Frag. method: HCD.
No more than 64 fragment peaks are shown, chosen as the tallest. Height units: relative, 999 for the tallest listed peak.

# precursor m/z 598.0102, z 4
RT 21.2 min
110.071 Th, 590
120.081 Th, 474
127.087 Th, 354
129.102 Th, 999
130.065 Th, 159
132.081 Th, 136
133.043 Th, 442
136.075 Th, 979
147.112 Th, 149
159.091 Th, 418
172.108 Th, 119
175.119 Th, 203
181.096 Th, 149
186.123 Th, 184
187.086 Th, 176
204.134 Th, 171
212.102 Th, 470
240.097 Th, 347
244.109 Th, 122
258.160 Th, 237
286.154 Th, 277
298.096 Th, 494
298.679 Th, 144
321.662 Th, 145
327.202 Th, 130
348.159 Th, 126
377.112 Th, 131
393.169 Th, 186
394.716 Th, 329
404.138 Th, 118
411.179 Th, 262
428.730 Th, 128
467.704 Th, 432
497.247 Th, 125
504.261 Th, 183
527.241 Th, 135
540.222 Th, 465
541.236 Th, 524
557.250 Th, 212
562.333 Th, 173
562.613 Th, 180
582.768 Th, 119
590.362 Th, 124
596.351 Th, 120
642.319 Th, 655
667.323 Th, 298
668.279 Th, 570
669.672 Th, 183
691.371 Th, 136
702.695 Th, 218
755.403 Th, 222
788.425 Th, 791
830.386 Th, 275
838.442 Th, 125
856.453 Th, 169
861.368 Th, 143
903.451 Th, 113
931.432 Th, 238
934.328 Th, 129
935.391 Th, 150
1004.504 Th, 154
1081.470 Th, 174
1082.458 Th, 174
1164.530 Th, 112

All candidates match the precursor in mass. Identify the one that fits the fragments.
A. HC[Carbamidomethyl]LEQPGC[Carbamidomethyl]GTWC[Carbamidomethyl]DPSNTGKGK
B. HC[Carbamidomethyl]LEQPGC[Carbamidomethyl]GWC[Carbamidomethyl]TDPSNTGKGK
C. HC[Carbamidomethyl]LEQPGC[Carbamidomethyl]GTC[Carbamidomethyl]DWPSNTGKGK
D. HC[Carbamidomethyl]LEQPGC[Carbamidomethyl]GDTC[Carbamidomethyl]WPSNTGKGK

Answer B: HC[Carbamidomethyl]LEQPGC[Carbamidomethyl]GWC[Carbamidomethyl]TDPSNTGKGK. The matched b and y ions number 11 for A, 14 for B, 10 for C and 10 for D.

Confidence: 0.99
What each peak is: 110.071 -> immonium H, 129.102 -> y1-H2O, 133.043 -> immonium C(cam), 147.112 -> y1, 159.091 -> immonium W, 186.123 -> y2-H2O, 204.134 -> y2, 298.096 -> b2, 377.112 -> internal C[Carbamidomethyl]TD, 393.169 -> b3-H2O, 394.716 -> y8++, 404.138 -> internal C[Carbamidomethyl]GW, 411.179 -> b3, 540.222 -> b4, 582.768 -> y11++, 668.279 -> b5, 691.371 -> y7, 788.425 -> y8, 861.368 -> y16++, 903.451 -> y9, 1004.504 -> y10, 1164.530 -> y11